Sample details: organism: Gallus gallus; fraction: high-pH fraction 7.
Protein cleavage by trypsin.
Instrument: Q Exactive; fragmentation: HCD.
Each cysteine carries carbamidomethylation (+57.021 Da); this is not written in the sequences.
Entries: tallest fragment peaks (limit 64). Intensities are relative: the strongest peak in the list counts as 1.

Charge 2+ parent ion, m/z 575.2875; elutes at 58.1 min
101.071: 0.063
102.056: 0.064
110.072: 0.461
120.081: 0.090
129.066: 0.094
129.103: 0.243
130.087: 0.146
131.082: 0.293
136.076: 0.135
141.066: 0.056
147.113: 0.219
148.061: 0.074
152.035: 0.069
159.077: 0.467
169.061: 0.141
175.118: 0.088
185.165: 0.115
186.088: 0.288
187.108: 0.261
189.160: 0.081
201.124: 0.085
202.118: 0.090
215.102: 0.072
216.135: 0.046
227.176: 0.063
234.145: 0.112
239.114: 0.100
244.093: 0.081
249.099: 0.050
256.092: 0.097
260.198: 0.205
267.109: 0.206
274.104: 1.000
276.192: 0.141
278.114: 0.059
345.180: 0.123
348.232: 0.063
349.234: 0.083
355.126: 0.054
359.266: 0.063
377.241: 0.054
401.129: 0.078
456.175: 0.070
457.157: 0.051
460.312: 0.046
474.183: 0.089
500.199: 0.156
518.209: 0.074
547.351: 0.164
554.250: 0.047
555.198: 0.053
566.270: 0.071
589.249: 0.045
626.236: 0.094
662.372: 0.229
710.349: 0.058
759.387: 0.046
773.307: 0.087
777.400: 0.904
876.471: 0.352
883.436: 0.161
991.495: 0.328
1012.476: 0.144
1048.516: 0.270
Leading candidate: TGDVDDSTVLK
Estimated probability: 0.99
Calculated mass: 1148.5561 Da
Mass error: +3.8 ppm
Matched intensity: 56%
Bond coverage: 10 of 10
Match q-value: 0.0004
From protein: FAS-associated factor 1 (FAF1, A0A1D5NY89)
Observed mass: 1148.560 Da
Stretches of unproven order: none
Identified fragments: 147.113 is y1+ +K, 260.198 is y2+ +L, 359.266 is y3+ +V, 460.312 is y4+ +T, 547.351 is y5+ +S, 662.372 is y6+ +D, 777.400 is y7+ +D, 876.471 is y8+ +V, 991.495 is y9+ +D, 1048.516 is y10+ +G, 159.077 is b2+ +TG, 274.104 is b3+ +D, 129.103 is y1-H2O+, 130.087 is y1-NH3+, 759.387 is y7-H2O+, 141.066 is b2-H2O+, 256.092 is b3-H2O+, 131.082 is a2+, 187.108 is DV-CO internal, 201.124 is TV internal, 215.102 is DV internal